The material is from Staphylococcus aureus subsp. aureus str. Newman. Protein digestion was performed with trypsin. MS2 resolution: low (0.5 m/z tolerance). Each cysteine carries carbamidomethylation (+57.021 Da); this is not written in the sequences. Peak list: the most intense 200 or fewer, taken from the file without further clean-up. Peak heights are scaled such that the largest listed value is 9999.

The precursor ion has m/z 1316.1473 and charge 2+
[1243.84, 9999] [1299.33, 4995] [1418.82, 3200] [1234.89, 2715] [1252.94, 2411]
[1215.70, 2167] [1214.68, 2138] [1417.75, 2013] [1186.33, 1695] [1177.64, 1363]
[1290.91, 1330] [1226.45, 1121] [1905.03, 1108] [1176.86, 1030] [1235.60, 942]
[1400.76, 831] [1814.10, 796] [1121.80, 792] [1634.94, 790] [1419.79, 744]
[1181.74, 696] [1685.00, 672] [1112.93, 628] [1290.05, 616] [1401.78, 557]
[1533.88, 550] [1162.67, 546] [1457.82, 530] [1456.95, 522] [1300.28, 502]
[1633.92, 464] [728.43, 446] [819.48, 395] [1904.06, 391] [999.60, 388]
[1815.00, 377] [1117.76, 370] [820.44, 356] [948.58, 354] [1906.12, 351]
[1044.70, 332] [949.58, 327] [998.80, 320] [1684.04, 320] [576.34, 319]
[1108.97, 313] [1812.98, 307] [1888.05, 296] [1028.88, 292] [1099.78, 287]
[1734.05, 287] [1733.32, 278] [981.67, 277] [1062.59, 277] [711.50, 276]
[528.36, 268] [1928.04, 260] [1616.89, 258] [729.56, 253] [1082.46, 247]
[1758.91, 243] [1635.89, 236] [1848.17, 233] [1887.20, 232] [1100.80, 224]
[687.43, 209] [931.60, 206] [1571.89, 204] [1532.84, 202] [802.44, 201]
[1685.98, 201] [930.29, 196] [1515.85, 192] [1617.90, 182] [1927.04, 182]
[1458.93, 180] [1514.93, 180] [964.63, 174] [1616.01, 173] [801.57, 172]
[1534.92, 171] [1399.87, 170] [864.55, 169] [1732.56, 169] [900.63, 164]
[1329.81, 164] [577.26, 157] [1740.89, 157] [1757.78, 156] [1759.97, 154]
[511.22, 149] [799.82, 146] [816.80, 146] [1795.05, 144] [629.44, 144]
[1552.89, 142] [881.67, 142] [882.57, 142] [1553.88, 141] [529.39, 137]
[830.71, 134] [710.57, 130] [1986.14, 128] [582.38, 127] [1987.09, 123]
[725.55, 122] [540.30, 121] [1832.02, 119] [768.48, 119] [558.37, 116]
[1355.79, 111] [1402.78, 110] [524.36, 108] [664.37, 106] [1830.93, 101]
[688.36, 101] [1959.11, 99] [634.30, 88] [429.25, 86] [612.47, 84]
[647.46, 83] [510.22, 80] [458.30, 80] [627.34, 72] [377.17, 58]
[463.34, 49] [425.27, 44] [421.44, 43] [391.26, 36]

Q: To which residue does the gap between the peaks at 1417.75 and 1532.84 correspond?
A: The match is aspartate (D): gap 115.09, residue mass 115.03.

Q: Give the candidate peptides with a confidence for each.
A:
1) GNVKETVGNVTDNKNLENEGKEDK	secure, 99%

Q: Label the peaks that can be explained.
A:
mz,ion
528.36,b5
576.34,y5
577.26,y5 13C
687.43,y6-H2O
711.50,b7-NH3
728.43,b7
729.56,b7 13C
802.44,y7-NH3
819.48,y7
948.58,y8
981.67,b10-NH3
1082.46,b11-NH3
1176.86,b22-H2O 2+
1214.68,b12
1400.76,y12-NH3
1401.78,y12-NH3 13C
1417.75,y12
1532.84,y13
1633.92,y14
1684.04,b16
1812.98,b17
1904.06,y17

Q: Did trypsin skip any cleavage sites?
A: 3 skipped, after K4, K14 and K21.